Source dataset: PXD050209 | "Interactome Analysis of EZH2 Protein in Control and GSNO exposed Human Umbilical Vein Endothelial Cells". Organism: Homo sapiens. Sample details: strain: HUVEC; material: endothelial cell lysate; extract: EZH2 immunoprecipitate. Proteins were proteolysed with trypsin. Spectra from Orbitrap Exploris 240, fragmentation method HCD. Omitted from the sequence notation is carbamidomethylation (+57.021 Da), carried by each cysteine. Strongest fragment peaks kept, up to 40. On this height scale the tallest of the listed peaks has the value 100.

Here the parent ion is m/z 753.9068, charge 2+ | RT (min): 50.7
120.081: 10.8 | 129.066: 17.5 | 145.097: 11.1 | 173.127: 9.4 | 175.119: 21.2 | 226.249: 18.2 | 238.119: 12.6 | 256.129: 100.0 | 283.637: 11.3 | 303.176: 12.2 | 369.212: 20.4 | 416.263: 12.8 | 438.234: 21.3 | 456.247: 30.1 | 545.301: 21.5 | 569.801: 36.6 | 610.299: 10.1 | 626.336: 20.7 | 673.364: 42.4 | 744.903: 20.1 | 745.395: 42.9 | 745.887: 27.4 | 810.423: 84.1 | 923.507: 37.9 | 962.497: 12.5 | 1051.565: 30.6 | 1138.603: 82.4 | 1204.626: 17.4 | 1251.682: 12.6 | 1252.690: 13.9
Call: (+27.99)-VQISQLHQEIQR, 90%
Modifications: formylation on the N-terminus; Monoisotopic mass: 1505.7950 Da; Share of listed intensity explained: 86%; Cleavages seen: 10 of 11; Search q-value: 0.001; Taxon: Homo sapiens; Measured neutral mass: 1505.799 Da
Peak labels: 175.119 y1, 303.176 y2, 416.263 y3, 545.301 y4, 673.364 y5, 810.423 y6, 923.507 y7, 1051.565 y8, 1138.603 y9, 569.801 y9(2+), 1251.682 y10, 626.336 y10(2+), 256.129 b2, 369.212 b3, 456.247 b4, 962.497 b8, 1204.626 b10, 238.119 b2-H2O, 438.234 b4-H2O, 744.903 p-H2O(2+), 745.395 p-NH3(2+), 1252.690 y10 M+1